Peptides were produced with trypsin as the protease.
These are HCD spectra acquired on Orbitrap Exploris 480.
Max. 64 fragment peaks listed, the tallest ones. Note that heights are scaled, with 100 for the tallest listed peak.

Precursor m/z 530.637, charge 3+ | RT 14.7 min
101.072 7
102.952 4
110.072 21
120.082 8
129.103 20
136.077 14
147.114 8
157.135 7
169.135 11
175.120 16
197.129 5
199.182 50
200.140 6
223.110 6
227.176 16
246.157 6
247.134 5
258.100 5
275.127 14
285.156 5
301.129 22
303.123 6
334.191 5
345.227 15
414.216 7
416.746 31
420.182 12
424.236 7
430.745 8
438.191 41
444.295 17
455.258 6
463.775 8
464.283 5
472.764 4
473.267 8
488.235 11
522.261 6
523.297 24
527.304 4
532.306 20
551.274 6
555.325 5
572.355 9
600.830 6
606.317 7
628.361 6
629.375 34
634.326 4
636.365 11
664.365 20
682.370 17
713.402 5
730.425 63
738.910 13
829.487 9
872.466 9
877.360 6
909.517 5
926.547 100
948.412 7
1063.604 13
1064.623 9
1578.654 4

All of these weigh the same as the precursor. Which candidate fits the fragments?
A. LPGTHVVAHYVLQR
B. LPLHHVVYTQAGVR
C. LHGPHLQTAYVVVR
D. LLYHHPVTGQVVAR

LLYHHPVTGQVVAR, listed as D. b and y ion matches: 2 for A, 2 for B, 2 for C and 19 for D.

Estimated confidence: 99%
Peak labels: 101.072 = imm Q, 110.072 = imm H, 136.077 = imm Y, 169.135 = internal PV-CO, 175.120 = y1, 197.129 = internal PV, 199.182 = a2, 227.176 = b2, 246.157 = y2, 247.134 = internal HH-CO, 275.127 = internal HH, 285.156 = internal GQV, 301.129 = internal YH, 334.191 = internal HPV, 345.227 = y3, 414.216 = internal LYH, 430.745 = b7 2+, 438.191 = internal YHH, 444.295 = y4, 455.258 = y9-NH3 2+, 463.775 = y9 2+, 523.297 = y10-H2O 2+, 527.304 = b4, 532.306 = y10 2+, 551.274 = internal LYHH, 555.325 = y5-NH3, 572.355 = y5, 600.830 = y11 2+, 629.375 = y6, 636.365 = a5, 664.365 = b5, 682.370 = y12 2+, 713.402 = y7-NH3, 730.425 = y7, 738.910 = y13 2+, 829.487 = y8, 909.517 = y9-NH3, 926.547 = y9, 1063.604 = y10